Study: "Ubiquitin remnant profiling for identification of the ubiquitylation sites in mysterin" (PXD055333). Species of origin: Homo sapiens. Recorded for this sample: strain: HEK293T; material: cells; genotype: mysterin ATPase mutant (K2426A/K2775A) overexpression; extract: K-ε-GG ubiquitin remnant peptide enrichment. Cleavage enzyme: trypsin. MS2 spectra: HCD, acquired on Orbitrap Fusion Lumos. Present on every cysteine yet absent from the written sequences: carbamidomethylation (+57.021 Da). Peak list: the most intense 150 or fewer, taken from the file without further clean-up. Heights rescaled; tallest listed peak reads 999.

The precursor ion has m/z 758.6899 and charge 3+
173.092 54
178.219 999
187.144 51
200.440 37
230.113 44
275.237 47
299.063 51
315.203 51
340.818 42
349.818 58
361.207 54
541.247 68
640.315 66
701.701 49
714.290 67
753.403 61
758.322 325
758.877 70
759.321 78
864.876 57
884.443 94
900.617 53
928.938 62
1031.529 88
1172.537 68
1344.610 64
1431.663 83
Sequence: TAGLEEK(gg)STACQMLVCYAK
Confidence: near certain, 99%
Lower-ranked matches: nothing close
Modifications: a diglycine remnant of ubiquitin on K7
Elemental formula: C94H156N26O33S3
Precursor error: -0.5 ppm
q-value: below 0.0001
Protein: Importin-5 (IPO5, O00410)
Residues: 672-690
Organism: Homo sapiens
Observed mass: 2273.048 Da
Fragment annotation: 541.247 y4+, 640.315 y5+, 753.403 y6+, 884.443 y7+, 1172.537 y9+, 1344.610 y11+, 1431.663 y12+, 173.092 b2+, 230.113 b3+